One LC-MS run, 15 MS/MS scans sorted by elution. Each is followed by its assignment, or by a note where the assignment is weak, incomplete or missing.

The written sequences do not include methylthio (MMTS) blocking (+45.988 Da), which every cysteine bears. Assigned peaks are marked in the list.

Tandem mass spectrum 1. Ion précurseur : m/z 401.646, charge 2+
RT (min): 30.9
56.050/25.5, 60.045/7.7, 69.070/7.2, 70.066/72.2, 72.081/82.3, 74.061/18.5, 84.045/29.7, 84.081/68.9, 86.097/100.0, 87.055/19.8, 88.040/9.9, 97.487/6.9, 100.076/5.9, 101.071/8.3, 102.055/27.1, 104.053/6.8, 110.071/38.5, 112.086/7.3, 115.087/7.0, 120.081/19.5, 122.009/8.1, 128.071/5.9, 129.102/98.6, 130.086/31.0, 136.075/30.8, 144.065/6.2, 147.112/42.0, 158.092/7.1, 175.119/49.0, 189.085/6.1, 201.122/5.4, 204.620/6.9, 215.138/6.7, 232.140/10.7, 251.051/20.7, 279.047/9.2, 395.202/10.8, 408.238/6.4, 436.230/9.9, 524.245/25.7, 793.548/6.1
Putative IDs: unidentified

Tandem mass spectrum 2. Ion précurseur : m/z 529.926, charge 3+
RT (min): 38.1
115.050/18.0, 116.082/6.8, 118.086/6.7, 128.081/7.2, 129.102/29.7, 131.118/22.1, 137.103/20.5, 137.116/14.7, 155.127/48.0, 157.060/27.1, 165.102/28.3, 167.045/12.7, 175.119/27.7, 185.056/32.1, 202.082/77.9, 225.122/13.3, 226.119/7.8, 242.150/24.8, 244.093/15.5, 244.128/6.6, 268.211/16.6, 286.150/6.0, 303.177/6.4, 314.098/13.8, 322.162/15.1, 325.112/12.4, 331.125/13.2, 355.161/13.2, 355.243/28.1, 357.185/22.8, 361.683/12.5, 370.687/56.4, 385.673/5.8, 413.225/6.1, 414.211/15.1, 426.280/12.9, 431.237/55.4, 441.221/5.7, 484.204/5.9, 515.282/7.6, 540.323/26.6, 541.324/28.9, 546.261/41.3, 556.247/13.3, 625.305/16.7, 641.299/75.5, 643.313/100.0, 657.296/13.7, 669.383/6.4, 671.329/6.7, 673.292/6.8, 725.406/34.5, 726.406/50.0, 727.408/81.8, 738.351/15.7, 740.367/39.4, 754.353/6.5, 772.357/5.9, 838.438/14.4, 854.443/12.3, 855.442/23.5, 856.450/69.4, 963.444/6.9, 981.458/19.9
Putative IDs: no peptide assigned

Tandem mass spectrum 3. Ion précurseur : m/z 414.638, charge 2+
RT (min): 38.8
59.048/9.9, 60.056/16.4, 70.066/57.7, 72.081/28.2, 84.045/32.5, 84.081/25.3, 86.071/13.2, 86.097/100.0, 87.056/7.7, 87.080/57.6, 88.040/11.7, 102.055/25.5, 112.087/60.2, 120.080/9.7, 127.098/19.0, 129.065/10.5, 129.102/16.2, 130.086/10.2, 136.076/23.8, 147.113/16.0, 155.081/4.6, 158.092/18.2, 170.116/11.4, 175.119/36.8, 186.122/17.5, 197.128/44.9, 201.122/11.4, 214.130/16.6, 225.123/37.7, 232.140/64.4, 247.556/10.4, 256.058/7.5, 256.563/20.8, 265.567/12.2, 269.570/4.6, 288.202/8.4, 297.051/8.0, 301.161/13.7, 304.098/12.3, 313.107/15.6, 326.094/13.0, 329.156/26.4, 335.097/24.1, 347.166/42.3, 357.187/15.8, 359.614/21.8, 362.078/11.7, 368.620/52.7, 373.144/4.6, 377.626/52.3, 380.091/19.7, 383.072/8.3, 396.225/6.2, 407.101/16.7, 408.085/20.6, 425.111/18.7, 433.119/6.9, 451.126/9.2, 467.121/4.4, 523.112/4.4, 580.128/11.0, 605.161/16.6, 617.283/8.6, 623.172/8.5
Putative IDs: none found

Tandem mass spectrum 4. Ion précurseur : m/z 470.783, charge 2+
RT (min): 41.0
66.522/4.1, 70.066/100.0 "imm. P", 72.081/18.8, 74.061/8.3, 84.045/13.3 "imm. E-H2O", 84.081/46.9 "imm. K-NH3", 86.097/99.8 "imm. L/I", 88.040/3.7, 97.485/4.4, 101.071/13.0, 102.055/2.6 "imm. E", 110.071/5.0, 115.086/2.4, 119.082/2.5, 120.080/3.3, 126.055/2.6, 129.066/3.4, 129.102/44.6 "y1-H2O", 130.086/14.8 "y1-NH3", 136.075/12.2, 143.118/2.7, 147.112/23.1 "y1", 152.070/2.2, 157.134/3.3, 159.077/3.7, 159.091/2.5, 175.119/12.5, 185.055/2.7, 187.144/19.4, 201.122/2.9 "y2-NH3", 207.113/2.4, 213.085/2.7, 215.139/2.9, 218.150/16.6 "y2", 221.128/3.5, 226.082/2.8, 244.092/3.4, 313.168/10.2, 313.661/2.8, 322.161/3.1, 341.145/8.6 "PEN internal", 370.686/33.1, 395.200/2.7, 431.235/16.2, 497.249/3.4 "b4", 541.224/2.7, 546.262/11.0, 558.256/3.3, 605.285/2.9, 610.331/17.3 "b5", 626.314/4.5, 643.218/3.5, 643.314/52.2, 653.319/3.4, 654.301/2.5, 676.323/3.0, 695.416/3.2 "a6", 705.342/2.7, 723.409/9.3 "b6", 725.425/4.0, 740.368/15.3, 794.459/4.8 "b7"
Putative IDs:
1. RPENLLAK (50%)

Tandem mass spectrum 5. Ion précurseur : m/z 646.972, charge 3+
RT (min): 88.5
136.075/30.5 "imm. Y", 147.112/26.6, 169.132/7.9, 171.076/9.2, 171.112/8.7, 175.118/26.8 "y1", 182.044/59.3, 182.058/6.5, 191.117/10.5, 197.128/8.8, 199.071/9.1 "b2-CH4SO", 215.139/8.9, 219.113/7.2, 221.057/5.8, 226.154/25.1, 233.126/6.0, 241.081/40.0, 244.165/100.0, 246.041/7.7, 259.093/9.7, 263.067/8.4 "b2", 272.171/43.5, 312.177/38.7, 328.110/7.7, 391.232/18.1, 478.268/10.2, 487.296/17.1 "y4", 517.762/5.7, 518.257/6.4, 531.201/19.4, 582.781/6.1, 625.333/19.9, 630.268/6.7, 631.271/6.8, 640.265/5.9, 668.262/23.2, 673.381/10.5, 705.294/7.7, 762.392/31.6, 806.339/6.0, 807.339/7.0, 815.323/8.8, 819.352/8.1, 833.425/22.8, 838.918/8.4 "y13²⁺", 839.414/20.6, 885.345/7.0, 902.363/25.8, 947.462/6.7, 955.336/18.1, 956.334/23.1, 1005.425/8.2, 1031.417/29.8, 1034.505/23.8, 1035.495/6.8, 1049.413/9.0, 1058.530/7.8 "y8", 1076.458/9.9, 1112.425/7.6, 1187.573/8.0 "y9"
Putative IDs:
1. DM(ox)PYTKEEQQWQAIR (90%)

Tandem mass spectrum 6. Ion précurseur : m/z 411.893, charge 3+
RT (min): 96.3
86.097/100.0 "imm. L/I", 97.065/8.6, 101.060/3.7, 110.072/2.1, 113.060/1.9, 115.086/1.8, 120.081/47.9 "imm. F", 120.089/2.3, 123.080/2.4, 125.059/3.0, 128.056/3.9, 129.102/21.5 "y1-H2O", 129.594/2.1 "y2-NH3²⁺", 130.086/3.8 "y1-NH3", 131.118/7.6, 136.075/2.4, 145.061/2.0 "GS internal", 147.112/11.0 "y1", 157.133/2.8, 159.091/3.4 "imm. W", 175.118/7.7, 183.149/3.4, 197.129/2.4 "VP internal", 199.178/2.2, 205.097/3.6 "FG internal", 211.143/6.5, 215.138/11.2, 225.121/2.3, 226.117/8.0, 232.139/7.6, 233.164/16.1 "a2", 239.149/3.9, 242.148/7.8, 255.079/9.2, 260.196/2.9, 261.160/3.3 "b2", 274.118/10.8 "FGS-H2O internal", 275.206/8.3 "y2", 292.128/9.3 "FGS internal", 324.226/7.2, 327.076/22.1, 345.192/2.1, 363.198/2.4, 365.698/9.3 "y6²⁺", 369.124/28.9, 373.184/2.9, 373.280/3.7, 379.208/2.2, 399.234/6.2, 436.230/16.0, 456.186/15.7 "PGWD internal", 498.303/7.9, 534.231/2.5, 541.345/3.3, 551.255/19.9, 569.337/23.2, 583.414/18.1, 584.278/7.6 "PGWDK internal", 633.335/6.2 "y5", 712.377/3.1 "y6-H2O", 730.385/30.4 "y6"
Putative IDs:
1. LFGSVPGWDKK (75%)

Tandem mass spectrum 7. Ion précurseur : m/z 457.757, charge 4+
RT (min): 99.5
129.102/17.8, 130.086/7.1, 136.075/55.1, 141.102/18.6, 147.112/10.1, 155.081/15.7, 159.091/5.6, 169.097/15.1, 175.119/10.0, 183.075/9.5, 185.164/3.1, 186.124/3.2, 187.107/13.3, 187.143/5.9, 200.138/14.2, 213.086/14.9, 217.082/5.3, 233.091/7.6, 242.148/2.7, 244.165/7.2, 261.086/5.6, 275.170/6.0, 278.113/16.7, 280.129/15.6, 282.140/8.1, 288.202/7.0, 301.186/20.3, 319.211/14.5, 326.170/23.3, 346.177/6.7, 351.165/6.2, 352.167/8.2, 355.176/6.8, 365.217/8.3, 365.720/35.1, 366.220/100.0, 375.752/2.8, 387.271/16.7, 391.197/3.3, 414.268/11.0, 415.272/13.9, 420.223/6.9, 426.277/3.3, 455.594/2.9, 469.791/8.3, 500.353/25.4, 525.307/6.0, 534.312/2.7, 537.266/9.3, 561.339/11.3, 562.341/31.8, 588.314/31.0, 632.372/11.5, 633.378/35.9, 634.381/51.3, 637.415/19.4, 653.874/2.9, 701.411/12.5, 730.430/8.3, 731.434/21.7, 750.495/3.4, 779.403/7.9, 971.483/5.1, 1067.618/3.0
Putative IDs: unassigned

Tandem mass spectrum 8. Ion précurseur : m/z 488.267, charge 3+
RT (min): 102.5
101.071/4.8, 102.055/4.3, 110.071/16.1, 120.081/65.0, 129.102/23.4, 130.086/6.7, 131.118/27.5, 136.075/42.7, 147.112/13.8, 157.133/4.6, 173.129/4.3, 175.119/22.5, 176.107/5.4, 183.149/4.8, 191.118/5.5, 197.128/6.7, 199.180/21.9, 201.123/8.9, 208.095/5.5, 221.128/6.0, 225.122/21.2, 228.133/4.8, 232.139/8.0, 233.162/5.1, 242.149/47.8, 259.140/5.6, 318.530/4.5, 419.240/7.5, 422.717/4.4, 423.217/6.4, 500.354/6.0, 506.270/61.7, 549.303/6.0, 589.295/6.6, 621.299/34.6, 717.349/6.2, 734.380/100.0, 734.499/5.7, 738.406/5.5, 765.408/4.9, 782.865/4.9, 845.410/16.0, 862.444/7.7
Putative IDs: not identified

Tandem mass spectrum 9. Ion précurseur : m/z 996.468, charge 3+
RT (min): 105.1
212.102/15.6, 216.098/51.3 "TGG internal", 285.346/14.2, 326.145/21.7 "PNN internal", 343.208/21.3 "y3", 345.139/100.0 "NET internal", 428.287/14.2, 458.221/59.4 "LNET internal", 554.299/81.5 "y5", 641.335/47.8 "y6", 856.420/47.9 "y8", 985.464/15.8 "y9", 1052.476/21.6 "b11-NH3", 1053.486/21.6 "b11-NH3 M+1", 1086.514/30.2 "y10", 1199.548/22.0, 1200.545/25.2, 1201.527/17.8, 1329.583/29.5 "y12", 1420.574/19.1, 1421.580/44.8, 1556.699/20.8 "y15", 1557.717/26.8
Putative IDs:
1. NLPNNISTTGGNTFGGLNETENTSPNPAR (90%)

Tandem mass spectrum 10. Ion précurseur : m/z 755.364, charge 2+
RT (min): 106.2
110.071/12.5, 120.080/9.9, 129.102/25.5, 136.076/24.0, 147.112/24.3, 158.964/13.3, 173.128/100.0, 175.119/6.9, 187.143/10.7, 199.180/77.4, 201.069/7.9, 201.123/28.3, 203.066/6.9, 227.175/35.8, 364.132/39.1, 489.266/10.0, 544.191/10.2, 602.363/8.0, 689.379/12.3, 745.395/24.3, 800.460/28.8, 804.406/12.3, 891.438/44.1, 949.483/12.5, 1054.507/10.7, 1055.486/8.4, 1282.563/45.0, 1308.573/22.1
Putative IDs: not identified

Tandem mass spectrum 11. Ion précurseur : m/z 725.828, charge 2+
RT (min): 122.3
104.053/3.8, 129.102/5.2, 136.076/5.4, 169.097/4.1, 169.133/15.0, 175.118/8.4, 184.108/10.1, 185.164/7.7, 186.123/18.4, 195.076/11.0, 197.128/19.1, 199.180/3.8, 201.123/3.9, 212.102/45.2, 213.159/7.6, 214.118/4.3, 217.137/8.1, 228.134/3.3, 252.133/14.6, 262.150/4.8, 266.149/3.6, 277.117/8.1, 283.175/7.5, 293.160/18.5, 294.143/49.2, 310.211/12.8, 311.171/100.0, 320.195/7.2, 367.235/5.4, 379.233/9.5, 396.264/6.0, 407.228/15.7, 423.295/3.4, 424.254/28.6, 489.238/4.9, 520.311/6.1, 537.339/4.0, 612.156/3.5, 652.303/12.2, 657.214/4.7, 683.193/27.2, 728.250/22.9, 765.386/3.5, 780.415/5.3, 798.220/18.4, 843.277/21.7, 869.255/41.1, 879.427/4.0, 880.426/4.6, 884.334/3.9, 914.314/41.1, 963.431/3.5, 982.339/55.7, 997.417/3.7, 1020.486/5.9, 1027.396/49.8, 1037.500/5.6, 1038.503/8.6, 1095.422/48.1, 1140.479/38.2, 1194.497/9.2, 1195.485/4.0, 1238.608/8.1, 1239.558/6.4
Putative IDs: unidentified

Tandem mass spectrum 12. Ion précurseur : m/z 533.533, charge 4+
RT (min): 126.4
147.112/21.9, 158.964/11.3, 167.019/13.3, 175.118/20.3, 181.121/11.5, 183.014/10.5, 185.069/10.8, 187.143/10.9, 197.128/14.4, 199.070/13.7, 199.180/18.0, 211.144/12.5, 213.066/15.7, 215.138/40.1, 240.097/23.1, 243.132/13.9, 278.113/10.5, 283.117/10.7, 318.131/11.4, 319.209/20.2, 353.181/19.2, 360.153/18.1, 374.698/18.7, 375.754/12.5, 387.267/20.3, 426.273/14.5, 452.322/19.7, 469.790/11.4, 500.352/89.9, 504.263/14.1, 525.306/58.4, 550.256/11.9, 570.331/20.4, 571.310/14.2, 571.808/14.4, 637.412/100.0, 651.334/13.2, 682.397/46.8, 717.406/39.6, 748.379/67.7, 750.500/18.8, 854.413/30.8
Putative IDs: unidentified

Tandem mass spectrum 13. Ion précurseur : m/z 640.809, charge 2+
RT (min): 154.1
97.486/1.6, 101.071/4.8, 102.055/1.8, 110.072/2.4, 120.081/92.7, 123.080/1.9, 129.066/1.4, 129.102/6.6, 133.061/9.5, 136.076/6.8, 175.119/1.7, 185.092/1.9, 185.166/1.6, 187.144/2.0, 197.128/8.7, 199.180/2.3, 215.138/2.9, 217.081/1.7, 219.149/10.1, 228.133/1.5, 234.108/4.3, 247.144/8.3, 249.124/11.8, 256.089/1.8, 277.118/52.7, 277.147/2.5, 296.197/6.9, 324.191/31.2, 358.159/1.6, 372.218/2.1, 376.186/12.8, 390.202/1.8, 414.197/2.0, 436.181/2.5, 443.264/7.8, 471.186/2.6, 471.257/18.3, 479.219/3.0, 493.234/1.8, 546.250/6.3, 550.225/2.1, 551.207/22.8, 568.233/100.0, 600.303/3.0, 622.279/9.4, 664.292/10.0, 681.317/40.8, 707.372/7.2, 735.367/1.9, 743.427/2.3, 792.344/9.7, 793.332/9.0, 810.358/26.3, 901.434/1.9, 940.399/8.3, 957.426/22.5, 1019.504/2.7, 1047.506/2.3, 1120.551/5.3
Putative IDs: unidentified

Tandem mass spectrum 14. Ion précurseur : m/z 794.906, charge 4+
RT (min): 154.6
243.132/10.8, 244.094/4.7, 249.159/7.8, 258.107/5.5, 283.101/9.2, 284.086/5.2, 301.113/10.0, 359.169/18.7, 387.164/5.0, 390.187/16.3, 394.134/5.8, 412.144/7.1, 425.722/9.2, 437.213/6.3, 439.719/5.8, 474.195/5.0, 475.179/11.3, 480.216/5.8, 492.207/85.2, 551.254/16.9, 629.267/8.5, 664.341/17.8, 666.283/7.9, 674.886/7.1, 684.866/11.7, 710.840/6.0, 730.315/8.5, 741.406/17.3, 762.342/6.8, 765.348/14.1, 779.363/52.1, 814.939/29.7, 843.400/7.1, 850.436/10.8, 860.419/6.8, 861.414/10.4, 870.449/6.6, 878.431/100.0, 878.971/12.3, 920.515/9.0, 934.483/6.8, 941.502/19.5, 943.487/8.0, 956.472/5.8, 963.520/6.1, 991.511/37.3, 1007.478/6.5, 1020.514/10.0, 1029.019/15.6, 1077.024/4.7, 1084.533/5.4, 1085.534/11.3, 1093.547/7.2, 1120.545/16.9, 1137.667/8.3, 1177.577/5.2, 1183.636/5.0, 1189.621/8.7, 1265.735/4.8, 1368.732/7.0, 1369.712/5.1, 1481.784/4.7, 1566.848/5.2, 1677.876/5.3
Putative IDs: no confident match

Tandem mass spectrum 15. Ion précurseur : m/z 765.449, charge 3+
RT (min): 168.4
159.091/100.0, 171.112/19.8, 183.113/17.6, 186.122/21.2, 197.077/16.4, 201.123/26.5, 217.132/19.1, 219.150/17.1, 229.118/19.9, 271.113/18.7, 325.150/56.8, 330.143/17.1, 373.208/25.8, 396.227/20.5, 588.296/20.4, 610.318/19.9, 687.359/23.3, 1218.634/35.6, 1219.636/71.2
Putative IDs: unidentified

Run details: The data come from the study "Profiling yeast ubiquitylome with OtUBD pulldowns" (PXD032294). Sample from Saccharomyces cerevisiae. Sample details: material: whole cell lysate, affinity pulldown eluate; medium: YPD; time: mid-exponential phase. Digest: trypsin. These spectra were measured on Q Exactive.